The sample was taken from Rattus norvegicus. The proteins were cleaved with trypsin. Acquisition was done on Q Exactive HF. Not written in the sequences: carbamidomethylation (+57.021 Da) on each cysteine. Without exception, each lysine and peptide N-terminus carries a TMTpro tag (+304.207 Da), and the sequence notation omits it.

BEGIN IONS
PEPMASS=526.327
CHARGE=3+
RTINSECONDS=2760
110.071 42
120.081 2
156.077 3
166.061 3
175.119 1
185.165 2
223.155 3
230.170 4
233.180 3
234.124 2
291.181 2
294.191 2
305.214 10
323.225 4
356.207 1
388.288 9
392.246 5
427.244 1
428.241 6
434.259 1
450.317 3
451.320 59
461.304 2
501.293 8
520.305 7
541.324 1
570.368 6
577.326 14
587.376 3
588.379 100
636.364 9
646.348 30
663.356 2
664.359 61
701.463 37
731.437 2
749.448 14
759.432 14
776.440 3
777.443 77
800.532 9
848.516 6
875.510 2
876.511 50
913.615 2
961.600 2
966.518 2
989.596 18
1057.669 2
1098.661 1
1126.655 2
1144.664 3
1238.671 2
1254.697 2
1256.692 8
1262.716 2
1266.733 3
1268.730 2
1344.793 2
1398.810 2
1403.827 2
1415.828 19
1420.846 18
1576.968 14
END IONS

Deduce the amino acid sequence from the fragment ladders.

Neutral mass 1575.959 Da (precursor m/z 526.327, 3+).

y series, read from the C-terminus, beginning at water plus a proton (19.018):
y1 451.320: +432.302 = K(+304.21)
y2 588.379: +137.059 = H
y3 701.463: +113.084 = L/I
y4 800.532: +99.069 = V
y5 913.615: +113.083 = L/I
y7 1057.669: +144.054 = a gap that fits G + S (order open)
Whole peptide (MH+) minus the last y ion: 519.30 = a gap that fits N + T, or Q + S, after taking off the terminal +304.21 (order open)

From the N-terminus, the b series, with one proton (1.007) as its origin:
b1 392.246: +391.239 = S with the terminal +304.21
b2 520.305: +128.059 = Q
b3 577.326: +57.021 = G
b4 664.359: +87.033 = S
b5 777.443: +113.084 = L/I
b6 876.511: +99.068 = V
b7 989.596: +113.085 = L/I
b8 1126.655: +137.059 = H
MH+ less water exceeds the last b ion by 432.30, corresponding to K(+304.21)

SQGSLVLHK is the matched peptide, and its calculated mass is 1575.959 Da. The steps do not tell L from I, so the letters chosen there are not shown by the ladders.

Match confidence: 99%
Peak assignments: y1 at 451.320 | y2 at 588.379 | y3 at 701.463 | y4 at 800.532 | y5 at 913.615 | y7 at 1057.669 | b1 at 392.246 | b2 at 520.305 | b3 at 577.326 | b4 at 664.359 | b5 at 777.443 | b6 at 876.511 | b7 at 989.596 | b8 at 1126.655 | y2-H2O at 570.368 | b4-H2O at 646.348 | b5-H2O at 759.432 | a4 at 636.364 | a5 at 749.448 | a6 at 848.516 | a7 at 961.600 | a8 at 1098.661 | precursor at 1576.968 | immonium H at 110.071 | tag ion at 305.214